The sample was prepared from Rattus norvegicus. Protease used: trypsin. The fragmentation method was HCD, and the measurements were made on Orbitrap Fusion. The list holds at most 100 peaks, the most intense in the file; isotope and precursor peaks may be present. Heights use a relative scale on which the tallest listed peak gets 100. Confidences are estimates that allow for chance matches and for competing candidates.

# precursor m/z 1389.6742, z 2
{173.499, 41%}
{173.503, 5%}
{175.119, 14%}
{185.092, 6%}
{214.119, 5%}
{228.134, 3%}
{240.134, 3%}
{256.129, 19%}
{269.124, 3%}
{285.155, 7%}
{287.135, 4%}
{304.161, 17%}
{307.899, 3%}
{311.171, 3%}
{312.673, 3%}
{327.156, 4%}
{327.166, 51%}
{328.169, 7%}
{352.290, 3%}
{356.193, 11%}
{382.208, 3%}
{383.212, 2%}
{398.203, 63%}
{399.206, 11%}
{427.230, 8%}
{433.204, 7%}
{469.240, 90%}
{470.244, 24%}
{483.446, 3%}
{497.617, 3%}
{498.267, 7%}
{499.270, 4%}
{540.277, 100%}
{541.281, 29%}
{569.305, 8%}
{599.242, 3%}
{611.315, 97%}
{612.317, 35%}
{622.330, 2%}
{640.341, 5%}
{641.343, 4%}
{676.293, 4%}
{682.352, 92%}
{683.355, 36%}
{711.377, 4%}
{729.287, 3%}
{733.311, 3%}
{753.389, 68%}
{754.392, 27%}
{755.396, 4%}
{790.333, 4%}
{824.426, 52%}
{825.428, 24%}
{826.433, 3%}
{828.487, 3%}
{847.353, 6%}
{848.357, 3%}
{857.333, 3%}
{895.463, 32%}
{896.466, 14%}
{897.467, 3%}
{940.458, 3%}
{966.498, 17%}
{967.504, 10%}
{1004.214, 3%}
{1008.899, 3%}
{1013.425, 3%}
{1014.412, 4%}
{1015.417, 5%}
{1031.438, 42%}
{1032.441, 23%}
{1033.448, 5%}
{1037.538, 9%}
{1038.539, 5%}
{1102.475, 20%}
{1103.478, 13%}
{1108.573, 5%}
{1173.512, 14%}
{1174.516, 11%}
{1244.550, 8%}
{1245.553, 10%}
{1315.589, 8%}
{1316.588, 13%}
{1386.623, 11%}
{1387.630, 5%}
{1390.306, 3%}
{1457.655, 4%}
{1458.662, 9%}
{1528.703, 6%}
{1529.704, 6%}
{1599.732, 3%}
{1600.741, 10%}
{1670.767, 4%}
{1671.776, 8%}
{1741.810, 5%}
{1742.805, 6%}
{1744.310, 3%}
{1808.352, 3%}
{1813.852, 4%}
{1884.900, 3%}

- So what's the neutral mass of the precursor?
  2777.334 Da = 2 × (m/z − 1.00728).

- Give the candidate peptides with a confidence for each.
  [+42.0106]-AAAAAAAAAAAAAAAAAAAAAAAAPSGGGGGEEER
How sure: near certain

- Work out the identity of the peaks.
  540.277,b7
611.315,b8
682.352,b9
469.240,b6
753.389,b10
398.203,b5
824.426,b11
327.166,b4
1031.438,y11
683.355,b9 isotope
612.317,b8 isotope
895.463,b12
541.281,b7 isotope
754.392,b10 isotope
470.244,b6 isotope
825.428,b11 isotope
1032.441,y11 isotope
1102.475,y12
256.129,b3
966.498,b13
304.161,y2
1173.512,y13
175.119,y1
896.466,b12 isotope
1103.478,y12 isotope
1174.516,y13 isotope
399.206,b5 isotope
1386.623,y16
967.504,b13 isotope
1245.553,y14 isotope
1037.538,b14
1244.550,y14
1315.589,y15
433.204,y3
285.155,internal AAAA
328.169,b4 isotope
1528.703,y18
1529.704,y18 isotope
1742.805,y21 isotope
185.092,b2
847.353,y9
214.119,internal AAA
1033.448,y11 2nd isotope
1387.630,y16 isotope
1108.573,b15
1038.539,b14 isotope
1741.810,y21
1457.655,y17
676.293,y6
755.396,b10 2nd isotope
1670.767,y20
287.135,y2-NH3
1014.412,y11-NH3
790.333,y8
311.171,internal AAAP
733.311,y7
848.357,y9 isotope
1013.425,y11-H2O
1599.732,y19
897.467,b12 2nd isotope
240.134,internal AAP
228.134,a3
826.433,b11 2nd isotope

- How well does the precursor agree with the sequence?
  Calculated m/z 1389.6737 implies an error of +0.4 ppm.